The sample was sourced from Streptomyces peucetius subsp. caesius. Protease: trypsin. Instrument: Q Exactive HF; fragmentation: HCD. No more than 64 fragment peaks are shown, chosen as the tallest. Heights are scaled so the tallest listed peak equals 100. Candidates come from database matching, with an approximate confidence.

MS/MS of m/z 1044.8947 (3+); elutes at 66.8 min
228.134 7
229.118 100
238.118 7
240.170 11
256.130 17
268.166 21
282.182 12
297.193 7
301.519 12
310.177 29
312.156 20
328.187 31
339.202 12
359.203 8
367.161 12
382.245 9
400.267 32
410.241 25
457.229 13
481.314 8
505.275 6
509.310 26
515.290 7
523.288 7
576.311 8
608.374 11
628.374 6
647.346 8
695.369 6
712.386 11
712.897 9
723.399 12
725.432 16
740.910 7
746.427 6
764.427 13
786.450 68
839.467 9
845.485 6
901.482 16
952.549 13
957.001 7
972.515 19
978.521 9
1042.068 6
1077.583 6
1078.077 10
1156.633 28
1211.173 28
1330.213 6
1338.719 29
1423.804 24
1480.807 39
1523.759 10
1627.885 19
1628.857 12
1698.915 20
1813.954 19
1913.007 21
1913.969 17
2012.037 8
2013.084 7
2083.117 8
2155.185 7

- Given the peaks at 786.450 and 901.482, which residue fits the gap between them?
  Taking the difference yields 115.032, in agreement with aspartate (D), residue mass 115.027.

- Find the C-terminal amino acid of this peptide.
  Lysine, K.

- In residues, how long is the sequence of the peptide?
  Residue count: 32.

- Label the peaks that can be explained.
  400.267 (y3), 515.290 (y4), 628.374 (y5), 786.450 (y7), 901.482 (y8), 972.515 (y9), 1156.633 (y11), 1423.804 (y14), 712.386 (y14 2+), 1480.807 (y15), 740.910 (y15 2+), 1627.885 (y16), 1698.915 (y17), 1813.954 (y18), 1913.007 (y19), 957.001 (y19 2+), 2083.117 (y21), 1042.068 (y21 2+), 1077.583 (y22 2+), 1211.173 (y25 2+), 1338.719 (y28 2+), 229.118 (b2), 328.187 (b3), 457.229 (b4), 1330.213 (y28-NH3 2+), 310.177 (b3-H2O), 238.118 (PGT-H2O internal), 256.130 (PGT internal), 268.166 (PGL internal), 339.202 (PGLA internal), 410.241 (PGLAA internal), 509.310 (PGLAAV internal), 523.288 (PGTPGL internal), 1078.077 (y22 2+ iso1)

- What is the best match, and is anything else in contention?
  EVVEPGTPGLAAVVDAFGPGILAADGTLDRPK
Estimated probability: 99%

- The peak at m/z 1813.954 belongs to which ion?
  The ion y18 accounts for m/z 1813.954: the last 18 residues (DAFGPGILAADGTLDRPK), charge 1+.

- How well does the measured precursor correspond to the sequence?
  The calculated value is m/z 1044.8907, and the resulting error is +3.8 ppm.

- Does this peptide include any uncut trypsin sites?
  No site was missed.

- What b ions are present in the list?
  b2, b3 and b4.